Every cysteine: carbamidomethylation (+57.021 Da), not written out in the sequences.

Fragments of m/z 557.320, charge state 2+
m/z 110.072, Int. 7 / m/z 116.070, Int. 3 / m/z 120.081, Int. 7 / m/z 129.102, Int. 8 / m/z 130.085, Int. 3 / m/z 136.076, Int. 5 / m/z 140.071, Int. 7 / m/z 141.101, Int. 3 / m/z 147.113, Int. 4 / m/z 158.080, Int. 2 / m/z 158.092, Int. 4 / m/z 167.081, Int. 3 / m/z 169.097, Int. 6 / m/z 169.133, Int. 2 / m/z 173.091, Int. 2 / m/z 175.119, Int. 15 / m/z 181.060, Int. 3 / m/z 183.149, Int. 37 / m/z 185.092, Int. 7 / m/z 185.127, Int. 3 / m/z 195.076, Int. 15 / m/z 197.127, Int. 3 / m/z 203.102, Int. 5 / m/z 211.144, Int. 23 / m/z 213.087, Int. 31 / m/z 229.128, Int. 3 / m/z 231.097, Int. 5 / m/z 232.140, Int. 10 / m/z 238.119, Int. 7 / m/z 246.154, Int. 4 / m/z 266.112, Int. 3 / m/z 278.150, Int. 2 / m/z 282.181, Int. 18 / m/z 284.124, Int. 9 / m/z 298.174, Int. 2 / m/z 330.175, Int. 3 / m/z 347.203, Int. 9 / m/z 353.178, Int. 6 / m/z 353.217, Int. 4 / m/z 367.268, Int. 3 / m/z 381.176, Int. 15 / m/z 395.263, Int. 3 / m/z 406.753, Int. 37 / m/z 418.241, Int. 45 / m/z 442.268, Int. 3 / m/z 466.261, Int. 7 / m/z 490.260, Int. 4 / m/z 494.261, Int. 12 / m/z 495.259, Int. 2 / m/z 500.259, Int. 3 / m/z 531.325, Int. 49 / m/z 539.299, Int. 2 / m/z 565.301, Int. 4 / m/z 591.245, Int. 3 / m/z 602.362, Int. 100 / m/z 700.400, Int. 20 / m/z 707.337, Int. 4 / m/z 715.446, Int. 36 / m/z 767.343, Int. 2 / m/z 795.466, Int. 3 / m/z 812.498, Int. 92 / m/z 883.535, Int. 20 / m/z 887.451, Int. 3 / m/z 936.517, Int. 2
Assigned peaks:
* 175.119 = y1
* 246.154 = y2
* 347.203 = y3
* 418.241 = y4
* 531.325 = y5
* 602.362 = y6
* 715.446 = y7
* 812.498 = y8
* 406.753 = y8++
* 883.535 = y9
* 442.268 = y9++
* 231.097 = b2
* 158.092 = y1-NH3
* 229.128 = y2-NH3
* 330.175 = y3-NH3
* 795.466 = y8-NH3
* 213.087 = b2-H2O
* 284.124 = b3-H2O
* 381.176 = b4-H2O
* 494.261 = b5-H2O
* 565.301 = b6-H2O
* 203.102 = a2
* 141.101 = internal AP-CO
* 169.097 = internal AP
* 173.091 = internal TA
* 183.149 = internal PL-CO
* 185.127 = internal LA
* 211.144 = internal PL
* 282.181 = internal APL
* 353.217 = internal APLA
* 395.263 = internal PLAI
First choice: Q[+0.9840]TAPLAIATAR
ID confidence: high
Mods: deamidation on Q1 | Molecular formula: C48H84N14O16 | Cleavages seen: 9 of 10 | From protein: Ankyrin repeat and SOCS box protein 16 (ASB16, Q96NS5) | Species: Homo sapiens | Precursor neutral mass: 1112.625 Da | Order not fixed by the main ion series: Q1-T2

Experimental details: The sample is from Homo sapiens. Protein digestion was performed with trypsin. Fragmentation: HCD.